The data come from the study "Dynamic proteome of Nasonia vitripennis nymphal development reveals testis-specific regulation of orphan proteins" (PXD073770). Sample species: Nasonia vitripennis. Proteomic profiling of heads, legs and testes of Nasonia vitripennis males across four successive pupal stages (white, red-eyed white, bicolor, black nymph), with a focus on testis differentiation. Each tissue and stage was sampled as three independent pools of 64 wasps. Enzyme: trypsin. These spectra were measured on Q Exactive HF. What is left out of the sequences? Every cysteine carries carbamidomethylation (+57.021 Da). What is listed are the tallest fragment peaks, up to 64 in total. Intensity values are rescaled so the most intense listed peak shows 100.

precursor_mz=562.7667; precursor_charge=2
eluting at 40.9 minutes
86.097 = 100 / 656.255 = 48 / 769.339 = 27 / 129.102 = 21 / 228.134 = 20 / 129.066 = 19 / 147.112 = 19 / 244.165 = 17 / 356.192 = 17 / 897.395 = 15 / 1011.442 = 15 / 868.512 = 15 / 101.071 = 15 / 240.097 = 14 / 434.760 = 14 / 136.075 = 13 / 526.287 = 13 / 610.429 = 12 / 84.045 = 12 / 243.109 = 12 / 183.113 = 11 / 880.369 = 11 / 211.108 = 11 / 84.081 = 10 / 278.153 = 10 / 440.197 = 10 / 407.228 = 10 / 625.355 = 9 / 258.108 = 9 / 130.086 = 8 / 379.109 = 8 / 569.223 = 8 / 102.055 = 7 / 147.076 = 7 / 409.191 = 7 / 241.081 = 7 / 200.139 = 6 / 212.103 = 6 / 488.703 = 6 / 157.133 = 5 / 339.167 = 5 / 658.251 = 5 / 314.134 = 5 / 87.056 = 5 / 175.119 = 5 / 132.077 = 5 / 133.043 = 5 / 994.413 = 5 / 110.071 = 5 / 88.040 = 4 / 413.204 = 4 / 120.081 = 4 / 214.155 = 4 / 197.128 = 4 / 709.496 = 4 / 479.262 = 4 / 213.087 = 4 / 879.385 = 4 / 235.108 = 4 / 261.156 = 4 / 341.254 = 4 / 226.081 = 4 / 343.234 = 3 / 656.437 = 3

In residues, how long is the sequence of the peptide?
Its length is 9 residues.

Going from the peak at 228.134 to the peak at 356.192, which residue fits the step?
Subtraction gives 128.058, which matches the residue mass of glutamine (Q) (128.059).

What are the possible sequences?
- INQISCMMK (99%)

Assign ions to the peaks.
84.045 [imm(Q-NH3)], 84.081 [imm(K-NH3)], 86.097 [imm(L/I)], 87.056 [imm(N)], 101.071 [imm(Q)], 129.102 [y1-H2O], 130.086 [y1-NH3], 133.043 [imm(C(cam))], 147.112 [y1], 200.139 [a2], 211.108 [b2-NH3], 228.134 [b2], 243.109 [internal NQ], 278.153 [y2], 339.167 [b3-NH3], 356.192 [b3], 379.109 [internal SCM], 409.191 [y3], 440.197 [y7-H2O^2], 569.223 [y4], 656.255 [y5], 769.339 [y6], 879.385 [y7-H2O], 880.369 [y7-NH3], 897.395 [y7], 994.413 [y8-NH3], 1011.442 [y8]

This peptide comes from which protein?
Cytochrome c oxidase subunit 2 (cox2, B5T2Z0), residues 175 to 183.

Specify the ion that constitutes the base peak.
You are looking at imm(L/I) at m/z 86.097, which corresponds to the immonium ion of leucine or isoleucine.

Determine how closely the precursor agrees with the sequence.
The error is 0.0 ppm relative to the theoretical m/z of 562.7667.